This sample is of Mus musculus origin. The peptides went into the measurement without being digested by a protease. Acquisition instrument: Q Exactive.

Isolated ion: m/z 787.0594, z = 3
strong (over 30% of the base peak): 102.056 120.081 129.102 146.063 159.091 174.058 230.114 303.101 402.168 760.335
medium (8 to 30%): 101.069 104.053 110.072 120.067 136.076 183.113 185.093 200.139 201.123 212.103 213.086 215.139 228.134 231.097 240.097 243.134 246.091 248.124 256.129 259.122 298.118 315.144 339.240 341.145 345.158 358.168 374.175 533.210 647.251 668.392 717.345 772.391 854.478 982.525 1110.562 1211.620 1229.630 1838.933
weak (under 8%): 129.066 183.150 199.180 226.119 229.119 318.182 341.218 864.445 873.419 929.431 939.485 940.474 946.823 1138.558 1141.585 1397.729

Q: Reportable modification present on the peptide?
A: Yes. To report: acetylation on the N-terminus.

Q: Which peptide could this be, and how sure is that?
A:
1) [Acetyl]-MEVMNLIEQPIKVTEWQQT, probability 0.99

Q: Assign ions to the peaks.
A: 120.067 = y1 +T; 248.124 = y2 +Q; 174.058 = b1 +[Acetyl]-M; 303.101 = b2 +E; 402.168 = b3 +V; 533.210 = b4 +M; 647.251 = b5 +N; 760.335 = b6 +L; 873.419 = b7 +I; 102.056 = y1-H2O; 230.114 = y2-H2O; 231.097 = y2-NH3; 358.168 = y3-H2O; 146.063 = a1; 374.175 = a3; 183.113 = int. VT-H2O; 200.139 = int. NL-CO; 201.123 = int. VT; 215.139 = int. IE-CO; 226.119 = int. QP; 228.134 = int. NL; 229.119 = int. EV; 243.134 = int. IE; 246.091 = int. MN; 315.144 = int. WQ; 339.240 = int. PIK; 341.218 = int. NLI; 345.158 = int. VMN; 104.053 = immonium M; 159.091 = immonium W

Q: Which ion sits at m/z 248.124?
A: That peak, m/z 248.124, is y2: the last 2 residues (QT), charge 1+.

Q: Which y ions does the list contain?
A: y1 and y2.